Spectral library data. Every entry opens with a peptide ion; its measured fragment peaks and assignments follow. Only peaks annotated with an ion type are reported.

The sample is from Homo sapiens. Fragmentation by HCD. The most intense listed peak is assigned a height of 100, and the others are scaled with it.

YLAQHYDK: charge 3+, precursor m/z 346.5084
    Ion at 110.072, int. 10 = Imm-H
    Ion at 129.103, int. 23 = y1-H2O
    Ion at 130.087, int. 10 = y1-NH3
    Ion at 136.076, int. 100 = Imm-Y
    Ion at 147.113, int. 16 = y1
    Ion at 157.133, int. 5 = int(LA-CO)
    Ion at 185.128, int. 7 = int(LA)
    Ion at 200.103, int. 4 = int(AQ)
    Ion at 249.160, int. 18 = a2
    Ion at 262.139, int. 5 = y2
    Ion at 301.129, int. 7 = int(HY)
    Ion at 336.660, int. 4 = y5-H2O²⁺
    Ion at 381.183, int. 14 = y6²⁺
    Ion at 416.155, int. 4 = int(HYD)
    Ion at 425.203, int. 8 = y3
    Ion at 437.725, int. 9 = y7²⁺
    Ion at 562.263, int. 15 = y4
    Ion at 672.313, int. 3 = y5-H2O
    Ion at 673.294, int. 6 = y5-NH3
    Ion at 690.322, int. 4 = y5
    Ion at 761.358, int. 9 = y6
Reliability: very high, 99%

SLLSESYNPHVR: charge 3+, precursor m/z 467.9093
    Ion at 102.056, int. 9 = Imm-E
    Ion at 110.072, int. 10 = Imm-H
    Ion at 136.076, int. 27 = Imm-Y
    Ion at 173.129, int. 100 = a2
    Ion at 175.119, int. 18 = y1
    Ion at 183.113, int. 5 = b2-H2O
    Ion at 189.087, int. 16 = int(SE-CO)
    Ion at 199.072, int. 4 = int(SE-H2O)
    Ion at 201.124, int. 37 = b2
    Ion at 217.082, int. 15 = int(SE)
    Ion at 223.108, int. 7 = int(SY-CO)
    Ion at 251.103, int. 9 = int(SY)
    Ion at 274.188, int. 6 = y2
    Ion at 286.104, int. 4 = int(SES-H2O)
    Ion at 304.114, int. 5 = int(SES)
    Ion at 411.246, int. 3 = y3
    Ion at 436.722, int. 6 = y7²⁺
    Ion at 492.240, int. 5 = y8-H2O²⁺
    Ion at 508.300, int. 44 = y4
    Ion at 544.761, int. 8 = y9²⁺
    Ion at 622.342, int. 19 = y5
    Ion at 785.406, int. 13 = y6
    Ion at 872.439, int. 24 = y7
    Ion at 1001.481, int. 9 = y8
    Ion at 1088.516, int. 8 = y9
Reliability: very high, 99%